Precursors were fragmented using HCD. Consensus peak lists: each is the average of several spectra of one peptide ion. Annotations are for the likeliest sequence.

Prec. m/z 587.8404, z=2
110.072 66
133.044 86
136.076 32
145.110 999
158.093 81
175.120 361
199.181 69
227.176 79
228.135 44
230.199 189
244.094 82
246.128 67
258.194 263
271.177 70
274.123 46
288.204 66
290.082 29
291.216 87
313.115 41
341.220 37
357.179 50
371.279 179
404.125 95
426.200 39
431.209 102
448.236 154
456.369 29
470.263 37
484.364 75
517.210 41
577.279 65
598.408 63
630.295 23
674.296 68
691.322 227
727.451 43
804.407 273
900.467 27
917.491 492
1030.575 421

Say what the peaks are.
y1 +R	175.120
y2 +L	288.204
y3 +C[+57.0215]	448.236
y4 +E	577.279
y5 +N	691.322
y6 +I	804.407
y7 +L	917.491
b1 +[+144.1021]-I	258.194
b2 +L	371.279
b3 +I	484.364
b4 +N	598.408
b5 +E	727.451
y1-NH3	158.093
y2-NH3	271.177
y3-NH3	431.209
y5-NH3	674.296
y7-NH3	900.467
a1	230.199
a3	456.369
internal LI-CO	199.181
internal LI	227.176
internal IN	228.135
internal NE	244.094
internal C[+57.0215]L-CO	246.128
internal C[+57.0215]L	274.123
internal EC[+57.0215]	290.082
internal LIN	341.220
internal INE	357.179
internal NEC[+57.0215]	404.125
internal LINE	470.263
internal INEC[+57.0215]	517.210
C(cam) immonium	133.044
intact tag	145.110

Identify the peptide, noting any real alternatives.
- [+144.1021]-ILINEC[+57.0215]LR 99%

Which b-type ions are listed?
b1, b2, b3, b4 and b5.

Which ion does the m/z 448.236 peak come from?
Ion: y3. m/z: 448.236. Corresponds to the last 3 residues (CLR), charge 1+.

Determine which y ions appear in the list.
y1, y2, y3, y4, y5, y6 and y7.